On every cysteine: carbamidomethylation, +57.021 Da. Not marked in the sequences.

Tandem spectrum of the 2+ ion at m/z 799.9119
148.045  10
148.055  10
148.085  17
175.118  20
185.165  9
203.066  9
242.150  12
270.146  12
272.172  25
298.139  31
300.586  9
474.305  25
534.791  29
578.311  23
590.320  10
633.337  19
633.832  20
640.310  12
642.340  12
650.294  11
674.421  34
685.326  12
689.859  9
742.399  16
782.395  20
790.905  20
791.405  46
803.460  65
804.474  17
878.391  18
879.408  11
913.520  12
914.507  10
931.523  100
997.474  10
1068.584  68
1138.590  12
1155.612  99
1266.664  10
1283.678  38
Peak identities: 931.52 (y8), 1155.61 (y10), 1068.58 (y9), 803.46 (y7), 791.41 (precursor-NH3(2+)), 1283.68 (y11), 674.42 (y6), 298.14 (b3-H2O), 534.79 (y9(2+)), 474.31 (y4), 578.31 (y10(2+)), 175.12 (y1), 633.83 (y11-NH3(2+)), 790.91 (precursor-H2O(2+)), 633.34 (y11-H2O(2+)), 742.40 (y13(2+)), 242.15 (int IQ), 642.34 (y11(2+)), 1138.59 (y10-NH3), 913.52 (y8-H2O), 650.29 (b6-H2O), 914.51 (y8-NH3), 203.07 (b2)
Sequences that fit:
1. DSIQSHQESLSVLR - 0.99
PTMs: none | Molecular formula: C66H111N21O25 | Monoisotopic mass: 1597.8060 Da | Mass error: +2.0 ppm | Matched intensity: 77% | Backbone bonds with an ion: 10 of 13 | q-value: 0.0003

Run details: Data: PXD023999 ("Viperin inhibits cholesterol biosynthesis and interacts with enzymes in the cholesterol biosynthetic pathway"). Organism of origin: Homo sapiens. The proteins underwent trypsin digestion. Spectra were recorded on Orbitrap Fusion using HCD fragmentation.